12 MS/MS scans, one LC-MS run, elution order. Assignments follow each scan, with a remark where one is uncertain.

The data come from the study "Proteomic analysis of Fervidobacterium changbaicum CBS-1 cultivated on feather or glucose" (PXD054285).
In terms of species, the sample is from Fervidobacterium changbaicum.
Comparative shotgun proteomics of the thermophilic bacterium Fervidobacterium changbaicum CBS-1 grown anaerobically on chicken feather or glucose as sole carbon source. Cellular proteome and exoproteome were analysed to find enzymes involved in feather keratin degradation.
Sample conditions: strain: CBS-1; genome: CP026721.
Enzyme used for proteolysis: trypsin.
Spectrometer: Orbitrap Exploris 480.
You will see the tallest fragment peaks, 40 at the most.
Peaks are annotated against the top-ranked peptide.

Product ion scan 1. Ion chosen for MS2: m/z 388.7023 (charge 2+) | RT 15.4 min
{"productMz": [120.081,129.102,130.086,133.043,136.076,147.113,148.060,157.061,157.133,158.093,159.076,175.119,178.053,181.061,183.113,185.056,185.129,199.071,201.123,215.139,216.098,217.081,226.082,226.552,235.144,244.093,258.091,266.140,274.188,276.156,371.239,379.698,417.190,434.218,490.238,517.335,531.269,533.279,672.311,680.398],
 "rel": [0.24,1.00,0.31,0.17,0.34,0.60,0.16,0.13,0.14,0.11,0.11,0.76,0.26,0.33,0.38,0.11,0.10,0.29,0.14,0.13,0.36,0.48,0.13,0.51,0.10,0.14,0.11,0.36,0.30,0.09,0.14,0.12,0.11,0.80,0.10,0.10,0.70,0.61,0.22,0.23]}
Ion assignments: none
Leading candidate: no reliable match
Precursor neutral mass: 775.390 Da

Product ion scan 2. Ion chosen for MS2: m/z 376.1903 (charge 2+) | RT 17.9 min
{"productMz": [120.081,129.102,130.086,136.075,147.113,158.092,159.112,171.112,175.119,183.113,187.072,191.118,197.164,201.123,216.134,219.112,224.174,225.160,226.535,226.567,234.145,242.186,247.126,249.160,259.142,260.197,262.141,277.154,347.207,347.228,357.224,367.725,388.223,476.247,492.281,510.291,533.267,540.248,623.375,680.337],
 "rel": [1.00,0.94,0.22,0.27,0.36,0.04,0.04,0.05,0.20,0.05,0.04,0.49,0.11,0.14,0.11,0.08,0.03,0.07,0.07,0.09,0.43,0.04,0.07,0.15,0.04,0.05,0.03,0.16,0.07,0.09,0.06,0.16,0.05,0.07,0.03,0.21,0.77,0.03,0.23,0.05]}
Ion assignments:
- y_1, 175.12
- y_3, 347.21
- y_4, 476.25
- y_5, 533.27
- y_6, 680.34
- b_2, 219.11
- y_1-NH3, 158.09
- y_2-NH3, 259.14
- a_2, 191.12
- imm. F, 120.08
Leading candidate: AFGEATR (98%)
Formula: C32H50N10O11
Monoisotopic mass: 750.3661 Da
Mass error: -0.0 ppm
Bonds covered: 5 of 6
Taxon: Fervidobacterium changbaicum
Precursor neutral mass: 750.366 Da
Cleavage: one end was not made by the enzyme

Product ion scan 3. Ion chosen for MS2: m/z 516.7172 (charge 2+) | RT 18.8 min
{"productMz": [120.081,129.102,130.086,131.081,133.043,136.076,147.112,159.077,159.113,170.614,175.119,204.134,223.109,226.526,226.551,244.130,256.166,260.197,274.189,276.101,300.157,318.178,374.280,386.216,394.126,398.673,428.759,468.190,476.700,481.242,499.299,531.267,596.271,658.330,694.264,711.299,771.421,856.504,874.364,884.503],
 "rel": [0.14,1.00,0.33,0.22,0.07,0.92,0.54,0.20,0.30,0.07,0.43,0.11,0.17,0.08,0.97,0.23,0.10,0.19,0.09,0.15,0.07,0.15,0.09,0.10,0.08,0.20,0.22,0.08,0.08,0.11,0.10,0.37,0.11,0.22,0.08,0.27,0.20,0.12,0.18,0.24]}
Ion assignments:
- y_1, 147.11
- y_2, 204.13
- y_3, 318.18
- y_4, 481.24
- y_5, 596.27
- y_6, 711.30
- y_7, 874.36
- b_2, 159.08
- y_1-H2O, 129.10
- y_1-NH3, 130.09
- y_6-NH3, 694.26
- a_2, 131.08
- internal YDD, 394.13
- imm. Y, 136.08
Leading candidate: ASYDDYNGK (99%)
Formula: C44H61N11O18
Monoisotopic mass: 1031.4196 Da
Mass error: +0.2 ppm
Bonds covered: 7 of 8
Taxon: Fervidobacterium changbaicum
Precursor neutral mass: 1031.420 Da
Cleavage: one end was not made by the enzyme

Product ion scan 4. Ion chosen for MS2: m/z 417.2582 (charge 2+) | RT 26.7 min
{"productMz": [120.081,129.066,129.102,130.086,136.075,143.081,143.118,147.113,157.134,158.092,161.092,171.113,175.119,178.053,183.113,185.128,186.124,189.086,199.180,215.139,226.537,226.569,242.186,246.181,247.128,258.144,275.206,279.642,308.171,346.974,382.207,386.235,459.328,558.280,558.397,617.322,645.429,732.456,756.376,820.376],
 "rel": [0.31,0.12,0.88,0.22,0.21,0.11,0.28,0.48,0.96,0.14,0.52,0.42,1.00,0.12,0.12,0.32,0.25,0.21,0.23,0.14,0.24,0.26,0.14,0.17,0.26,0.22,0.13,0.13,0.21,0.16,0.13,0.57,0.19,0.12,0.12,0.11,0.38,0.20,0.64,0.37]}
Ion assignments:
- y_1, 147.11
- y_2, 275.21
- y_4, 459.33
- y_5, 558.40
- y_6, 645.43
- y_7, 732.46
- b_2, 189.09
- y_1-H2O, 129.10
- y_1-NH3, 130.09
- a_2, 161.09
- internal SVA, 258.14
Leading candidate: TSSVALKK (99%)
Formula: C36H68N10O12
Monoisotopic mass: 832.5018 Da
Mass error: +0.0 ppm
Bonds covered: 6 of 7
Taxon: Fervidobacterium changbaicum
Precursor neutral mass: 832.502 Da
Cleavage: one end was not made by the enzyme

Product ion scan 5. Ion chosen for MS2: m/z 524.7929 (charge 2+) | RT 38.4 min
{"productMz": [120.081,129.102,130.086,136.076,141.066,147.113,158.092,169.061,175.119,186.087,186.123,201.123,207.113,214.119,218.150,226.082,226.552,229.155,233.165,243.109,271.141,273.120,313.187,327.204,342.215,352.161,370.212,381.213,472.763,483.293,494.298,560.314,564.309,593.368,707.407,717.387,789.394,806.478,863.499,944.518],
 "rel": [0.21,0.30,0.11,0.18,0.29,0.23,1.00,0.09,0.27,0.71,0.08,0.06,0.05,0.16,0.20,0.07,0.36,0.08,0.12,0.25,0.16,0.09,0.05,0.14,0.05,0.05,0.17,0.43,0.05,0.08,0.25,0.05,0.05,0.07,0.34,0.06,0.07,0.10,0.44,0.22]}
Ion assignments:
- y_1, 147.11
- y_2, 218.15
- y_3, 381.21
- y_4, 494.30
- y_5, 593.37
- y_6, 707.41
- y_7, 806.48
- y_8, 863.50
- b_2, 186.09
- b_3, 243.11
- y_1-H2O, 129.10
- y_1-NH3, 130.09
- y_2-NH3, 201.12
- b_2-NH3, 169.06
- b_3-NH3, 226.08
- a_2, 158.09
- internal VN-CO, 186.12
- internal VN, 214.12
- internal GVN, 271.14
- internal VNV, 313.19
- internal NVI, 327.20
- internal GVNV, 370.21
- imm. Y, 136.08
Leading candidate: NAGVNVIYAK (99%)
Formula: C47H77N13O14
Monoisotopic mass: 1047.5713 Da
Mass error: -0.0 ppm
Bonds covered: 8 of 9
Taxon: Fervidobacterium changbaicum
Precursor neutral mass: 1047.571 Da
Cleavage: one end was not made by the enzyme

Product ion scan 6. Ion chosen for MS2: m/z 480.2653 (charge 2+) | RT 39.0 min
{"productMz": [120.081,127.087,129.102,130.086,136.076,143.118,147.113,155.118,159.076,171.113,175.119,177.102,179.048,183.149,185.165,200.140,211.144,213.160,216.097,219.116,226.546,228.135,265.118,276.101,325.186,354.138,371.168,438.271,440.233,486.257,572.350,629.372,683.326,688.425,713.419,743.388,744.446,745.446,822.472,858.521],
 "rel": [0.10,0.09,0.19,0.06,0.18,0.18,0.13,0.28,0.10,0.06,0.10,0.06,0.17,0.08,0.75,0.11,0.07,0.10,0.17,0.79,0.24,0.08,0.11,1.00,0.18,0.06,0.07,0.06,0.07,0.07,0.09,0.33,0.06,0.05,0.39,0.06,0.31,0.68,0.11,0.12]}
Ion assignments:
- y_1, 147.11
- y_6, 713.42
- y_1-H2O, 129.10
- y_1-NH3, 130.09
- y_4-NH3, 486.26
- a_2, 219.12
Leading candidate: M[Oxidation]VPLNIEK (60%)
Precursor neutral mass: 958.516 Da

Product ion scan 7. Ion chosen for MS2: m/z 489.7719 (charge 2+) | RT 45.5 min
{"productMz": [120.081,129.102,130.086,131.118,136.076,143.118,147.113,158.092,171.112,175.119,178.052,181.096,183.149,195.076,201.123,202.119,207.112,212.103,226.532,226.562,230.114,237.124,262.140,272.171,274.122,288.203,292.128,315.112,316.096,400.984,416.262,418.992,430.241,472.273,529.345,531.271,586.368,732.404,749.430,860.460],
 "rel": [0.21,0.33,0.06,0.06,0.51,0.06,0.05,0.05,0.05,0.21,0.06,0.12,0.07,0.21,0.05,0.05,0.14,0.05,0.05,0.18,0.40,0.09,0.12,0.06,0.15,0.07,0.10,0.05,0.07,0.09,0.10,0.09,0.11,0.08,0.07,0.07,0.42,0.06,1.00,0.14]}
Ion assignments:
- y_1, 175.12
- y_2, 288.20
- y_3, 416.26
- y_4, 529.35
- y_5, 586.37
- y_6, 749.43
- b_2, 230.11
- y_1-NH3, 158.09
- y_6-NH3, 732.40
- y_7-NH3, 860.46
- b_2-H2O, 212.10
- a_2, 202.12
- internal GL-CO, 143.12
- internal GL, 171.11
- internal QY, 292.13
- imm. Y, 136.08
Leading candidate: TQYGLQLR (99%)
Formula: C43H71N13O13
Monoisotopic mass: 977.5294 Da
Mass error: -0.2 ppm
Bonds covered: 6 of 7
Taxon: Fervidobacterium changbaicum
Precursor neutral mass: 977.529 Da
Cleavage: one end was not made by the enzyme

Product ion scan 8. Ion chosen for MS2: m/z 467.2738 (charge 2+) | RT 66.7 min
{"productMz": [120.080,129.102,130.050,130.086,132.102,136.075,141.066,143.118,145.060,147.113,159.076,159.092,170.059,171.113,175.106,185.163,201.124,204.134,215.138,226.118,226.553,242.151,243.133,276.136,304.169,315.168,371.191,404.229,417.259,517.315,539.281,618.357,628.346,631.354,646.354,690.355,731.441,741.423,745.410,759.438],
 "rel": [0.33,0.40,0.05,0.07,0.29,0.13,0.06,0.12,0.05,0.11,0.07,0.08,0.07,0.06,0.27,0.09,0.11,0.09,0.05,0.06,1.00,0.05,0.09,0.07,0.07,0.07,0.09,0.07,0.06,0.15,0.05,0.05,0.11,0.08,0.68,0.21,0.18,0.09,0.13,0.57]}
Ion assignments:
- y_2, 175.11
- b_4, 404.23
- b_5, 517.32
- b_6, 646.35
- b_7, 759.44
- b_6-H2O, 628.35
- b_6-NH3(2+), 315.17
- b_7-H2O, 741.42
- a_6, 618.36
- a_7, 731.44
- internal GAI, 242.15
- internal FGA, 276.14
- internal GAIE, 371.19
- imm. F, 120.08
Leading candidate: KFGAIELVG (98%)
Formula: C44H72N10O12
Monoisotopic mass: 932.5331 Da
Mass error: -0.1 ppm
Bonds covered: 4 of 8
Taxon: Fervidobacterium changbaicum
Precursor neutral mass: 932.533 Da
Cleavage: one end was not made by the enzyme

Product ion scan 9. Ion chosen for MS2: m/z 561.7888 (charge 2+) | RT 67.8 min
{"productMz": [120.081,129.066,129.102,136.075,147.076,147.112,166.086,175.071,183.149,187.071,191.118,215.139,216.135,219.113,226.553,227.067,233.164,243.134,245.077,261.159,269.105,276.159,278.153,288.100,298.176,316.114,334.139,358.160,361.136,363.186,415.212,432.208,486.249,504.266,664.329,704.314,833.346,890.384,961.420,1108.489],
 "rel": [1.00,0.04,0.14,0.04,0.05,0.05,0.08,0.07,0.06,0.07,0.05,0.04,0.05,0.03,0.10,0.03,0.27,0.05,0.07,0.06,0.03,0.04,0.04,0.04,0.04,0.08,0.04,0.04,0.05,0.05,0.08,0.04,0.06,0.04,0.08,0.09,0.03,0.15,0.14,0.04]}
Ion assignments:
- y_2, 276.16
- y_3, 363.19
- b_2, 175.07
- b_3-H2O, 288.10
- a_2, 147.08
Leading candidate: SSMLEVLSKE (45%)
Precursor neutral mass: 1121.563 Da

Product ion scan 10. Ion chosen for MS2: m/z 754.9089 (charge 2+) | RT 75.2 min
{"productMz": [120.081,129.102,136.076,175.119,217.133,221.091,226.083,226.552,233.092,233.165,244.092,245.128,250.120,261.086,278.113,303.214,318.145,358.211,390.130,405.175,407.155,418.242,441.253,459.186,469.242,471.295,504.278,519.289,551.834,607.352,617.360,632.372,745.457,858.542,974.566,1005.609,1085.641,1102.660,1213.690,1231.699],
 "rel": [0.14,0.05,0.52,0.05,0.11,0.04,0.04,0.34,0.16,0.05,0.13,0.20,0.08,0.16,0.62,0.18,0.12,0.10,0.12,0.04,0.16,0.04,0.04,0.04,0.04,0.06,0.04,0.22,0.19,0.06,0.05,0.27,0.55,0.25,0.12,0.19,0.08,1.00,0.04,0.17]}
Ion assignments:
- y_2, 303.21
- y_3, 418.24
- y_4, 519.29
- y_5, 632.37
- y_6, 745.46
- y_7, 858.54
- y_8, 1005.61
- y_9, 1102.66
- y_9(2+), 551.83
- y_10, 1231.70
- b_2, 278.11
- b_3, 407.16
- y_1-H2O, 129.10
- y_9-NH3, 1085.64
- y_10-H2O, 1213.69
- y_10-H2O(2+), 607.35
- b_2-NH3, 261.09
- b_3-NH3, 390.13
- a_2, 250.12
- internal PF-CO, 217.13
- internal NE-H2O, 226.08
- internal NE, 244.09
- internal PF, 245.13
- internal PFI, 358.21
- internal PFIL, 471.30
- imm. F, 120.08
- imm. Y, 136.08
Leading candidate: YNEPFILITDRK (99%)
Formula: C70H109N17O20
Monoisotopic mass: 1507.8035 Da
Mass error: -0.2 ppm
Bonds covered: 9 of 11
Taxon: Fervidobacterium changbaicum
Precursor neutral mass: 1507.803 Da
Cleavage: one end was not made by the enzyme

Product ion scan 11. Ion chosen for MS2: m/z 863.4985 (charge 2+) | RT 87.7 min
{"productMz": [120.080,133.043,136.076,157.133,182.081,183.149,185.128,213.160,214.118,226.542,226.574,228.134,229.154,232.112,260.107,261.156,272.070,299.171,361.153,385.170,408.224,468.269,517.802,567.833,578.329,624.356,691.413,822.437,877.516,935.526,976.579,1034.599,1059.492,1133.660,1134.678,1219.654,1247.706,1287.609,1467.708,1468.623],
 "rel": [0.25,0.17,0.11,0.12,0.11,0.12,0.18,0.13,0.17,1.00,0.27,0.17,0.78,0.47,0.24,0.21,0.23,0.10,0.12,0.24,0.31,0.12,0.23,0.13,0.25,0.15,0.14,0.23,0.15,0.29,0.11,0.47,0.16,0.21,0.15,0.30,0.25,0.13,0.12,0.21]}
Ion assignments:
- y_1, 182.08
- b_2, 213.16
- b_8, 822.44
- b_9, 935.53
- b_9(2+), 468.27
- b_10, 1034.60
- b_10(2+), 517.80
- b_11, 1133.66
- b_12, 1247.71
- b_12(2+), 624.36
- internal NIA, 299.17
- imm. Y, 136.08
Leading candidate: VIVQHSGTLVVNIALY (90%)
Formula: C80H132N20O22
Monoisotopic mass: 1724.9825 Da
Mass error: -0.0 ppm
Bonds covered: 7 of 15
Taxon: Fervidobacterium changbaicum
Precursor neutral mass: 1724.982 Da
Cleavage: one end was not made by the enzyme

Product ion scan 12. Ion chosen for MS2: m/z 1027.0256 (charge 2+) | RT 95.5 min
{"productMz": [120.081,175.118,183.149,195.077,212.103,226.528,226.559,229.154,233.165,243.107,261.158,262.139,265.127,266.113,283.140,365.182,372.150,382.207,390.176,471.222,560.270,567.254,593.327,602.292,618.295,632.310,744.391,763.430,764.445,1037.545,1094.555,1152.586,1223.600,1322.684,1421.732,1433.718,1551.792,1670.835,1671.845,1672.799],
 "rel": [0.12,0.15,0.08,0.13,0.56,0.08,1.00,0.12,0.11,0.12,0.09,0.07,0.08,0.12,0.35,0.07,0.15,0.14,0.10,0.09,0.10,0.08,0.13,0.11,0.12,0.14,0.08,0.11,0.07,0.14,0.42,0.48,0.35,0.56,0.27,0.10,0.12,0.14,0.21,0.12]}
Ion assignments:
- y_2, 262.14
- y_5, 593.33
- y_7, 763.43
- y_10, 1152.59
- y_12, 1322.68
- y_15, 1670.84
- b_2, 212.10
- b_3, 283.14
- b_4, 382.21
- b_6, 602.29
- y_13-NH3, 1433.72
- b_2-NH3, 195.08
- b_3-H2O, 265.13
- b_3-NH3, 266.11
- b_4-NH3, 365.18
- internal LF-CO, 233.17
- internal LF, 261.16
- internal PYEGI, 560.27
- imm. F, 120.08
- y_15 13C, 1671.85
Leading candidate: NPAVGYQGLPYEGIALFDK via the M+1 peak (99%)
Formula: C96H142N22O28
Monoisotopic mass: 2051.0364 Da
Bonds covered: 9 of 18
Taxon: Fervidobacterium changbaicum
Precursor neutral mass: 2052.037 Da (M+1 peak)